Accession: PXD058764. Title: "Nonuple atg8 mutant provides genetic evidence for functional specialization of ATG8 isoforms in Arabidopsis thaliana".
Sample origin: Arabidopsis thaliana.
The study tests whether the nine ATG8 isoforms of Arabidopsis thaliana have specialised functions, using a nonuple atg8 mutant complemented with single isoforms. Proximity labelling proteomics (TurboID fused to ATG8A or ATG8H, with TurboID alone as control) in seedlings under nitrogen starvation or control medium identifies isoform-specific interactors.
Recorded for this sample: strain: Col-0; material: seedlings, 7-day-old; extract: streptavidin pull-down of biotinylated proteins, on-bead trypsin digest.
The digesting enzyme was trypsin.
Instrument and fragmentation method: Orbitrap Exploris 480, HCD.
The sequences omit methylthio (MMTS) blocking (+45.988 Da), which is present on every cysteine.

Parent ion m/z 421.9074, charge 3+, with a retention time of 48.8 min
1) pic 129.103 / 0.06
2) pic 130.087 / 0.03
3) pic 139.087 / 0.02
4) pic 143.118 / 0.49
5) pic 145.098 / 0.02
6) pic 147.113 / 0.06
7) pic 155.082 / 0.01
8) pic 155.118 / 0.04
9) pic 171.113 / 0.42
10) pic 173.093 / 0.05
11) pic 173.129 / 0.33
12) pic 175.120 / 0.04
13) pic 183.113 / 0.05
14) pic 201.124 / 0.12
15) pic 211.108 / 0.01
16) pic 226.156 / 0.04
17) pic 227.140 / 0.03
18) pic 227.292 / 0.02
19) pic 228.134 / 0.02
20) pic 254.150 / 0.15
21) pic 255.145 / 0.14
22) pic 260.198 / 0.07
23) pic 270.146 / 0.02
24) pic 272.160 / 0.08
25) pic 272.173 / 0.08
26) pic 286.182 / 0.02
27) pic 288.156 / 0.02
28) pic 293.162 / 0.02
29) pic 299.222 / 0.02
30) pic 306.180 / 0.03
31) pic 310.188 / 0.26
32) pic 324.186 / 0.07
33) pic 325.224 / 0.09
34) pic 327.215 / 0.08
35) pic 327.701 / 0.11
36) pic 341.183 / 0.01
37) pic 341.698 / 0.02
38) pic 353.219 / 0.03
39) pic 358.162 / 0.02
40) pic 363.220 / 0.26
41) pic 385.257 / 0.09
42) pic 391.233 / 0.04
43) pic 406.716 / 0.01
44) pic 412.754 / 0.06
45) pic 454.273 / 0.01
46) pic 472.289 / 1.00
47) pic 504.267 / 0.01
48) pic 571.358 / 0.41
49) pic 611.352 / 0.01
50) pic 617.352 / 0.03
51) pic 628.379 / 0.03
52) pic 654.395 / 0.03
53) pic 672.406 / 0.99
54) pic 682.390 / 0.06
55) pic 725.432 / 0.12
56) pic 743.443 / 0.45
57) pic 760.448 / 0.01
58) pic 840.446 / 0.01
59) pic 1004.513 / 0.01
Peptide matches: unknown
Precursor neutral mass: 1262.700 Da